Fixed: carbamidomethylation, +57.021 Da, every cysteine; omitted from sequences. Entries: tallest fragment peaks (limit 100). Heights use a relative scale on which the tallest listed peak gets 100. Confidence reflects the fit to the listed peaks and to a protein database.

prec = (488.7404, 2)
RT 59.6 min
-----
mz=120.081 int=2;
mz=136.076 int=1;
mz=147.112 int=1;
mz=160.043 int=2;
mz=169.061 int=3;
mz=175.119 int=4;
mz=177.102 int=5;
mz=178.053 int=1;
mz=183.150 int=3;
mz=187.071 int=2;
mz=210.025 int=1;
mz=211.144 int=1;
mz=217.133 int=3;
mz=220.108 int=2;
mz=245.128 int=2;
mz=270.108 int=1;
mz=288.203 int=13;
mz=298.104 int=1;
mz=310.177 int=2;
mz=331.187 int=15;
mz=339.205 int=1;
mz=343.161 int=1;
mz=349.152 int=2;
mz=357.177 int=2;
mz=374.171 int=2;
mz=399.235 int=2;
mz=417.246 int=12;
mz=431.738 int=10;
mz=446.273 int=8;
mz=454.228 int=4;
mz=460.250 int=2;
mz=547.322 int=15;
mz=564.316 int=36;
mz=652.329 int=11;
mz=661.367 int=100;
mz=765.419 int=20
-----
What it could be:
  EGEPFELR (confidence 95%)
Formula: C43H65N11O15 | Monoisotopic mass: 975.4662 Da | Source protein: Prostaglandin F2 receptor negative regulator (PTGFRN, Q9P2B2) | Location: 161-168 | Organism: Homo sapiens | Precursor neutral mass: 975.466 Da | Order taken from the database: E1-G2
Peak labels: y(1) (175.119), y(2) (288.203), y(3) (417.246), y(4) (564.316), y(5) (661.367), y(5)(2+) (331.187), b(2) (187.071), y(3)-18 (399.235), b(2)-18 (169.061), b(3)-18 (298.104), int. PF-28 (217.133), int. PF (245.128), int. EPF (374.171), imm(F) (120.081)

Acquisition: The sample was taken from Homo sapiens. The sample: clinical group: ovarian cancer metastasis; extract: ECM enrichment, urea solubilization, trypsin digest. The protease here was trypsin. Data were collected on Q Exactive.